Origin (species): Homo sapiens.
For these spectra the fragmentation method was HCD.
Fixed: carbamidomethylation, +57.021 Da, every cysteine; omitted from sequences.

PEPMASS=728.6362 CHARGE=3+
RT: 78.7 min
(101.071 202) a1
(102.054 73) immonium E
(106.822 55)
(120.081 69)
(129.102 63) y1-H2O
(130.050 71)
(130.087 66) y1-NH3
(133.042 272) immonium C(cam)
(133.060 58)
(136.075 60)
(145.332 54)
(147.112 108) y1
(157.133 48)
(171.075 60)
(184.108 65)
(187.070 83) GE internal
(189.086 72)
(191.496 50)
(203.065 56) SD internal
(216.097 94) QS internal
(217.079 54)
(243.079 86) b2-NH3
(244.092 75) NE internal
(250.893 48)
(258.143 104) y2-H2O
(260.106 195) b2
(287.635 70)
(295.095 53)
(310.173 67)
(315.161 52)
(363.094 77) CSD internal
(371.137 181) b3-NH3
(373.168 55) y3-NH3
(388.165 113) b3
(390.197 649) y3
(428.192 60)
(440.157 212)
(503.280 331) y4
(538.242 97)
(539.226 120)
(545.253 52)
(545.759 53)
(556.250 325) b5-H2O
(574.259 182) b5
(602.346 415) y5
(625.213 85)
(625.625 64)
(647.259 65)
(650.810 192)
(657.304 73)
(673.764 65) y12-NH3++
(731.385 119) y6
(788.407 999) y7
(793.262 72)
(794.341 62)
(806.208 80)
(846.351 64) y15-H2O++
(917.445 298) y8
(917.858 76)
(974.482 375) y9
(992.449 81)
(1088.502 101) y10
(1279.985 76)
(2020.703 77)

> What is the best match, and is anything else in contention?
* QMQSVCSDCNGEGEVINEK, probability 0.99

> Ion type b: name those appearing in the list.
b2, b3 and b5.

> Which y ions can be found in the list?
y1, y3, y4, y5, y6, y7, y8, y9 and y10.

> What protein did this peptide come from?
DnaJ homolog subfamily A member 2 (DNAJA2, O60884), residues 181 to 199.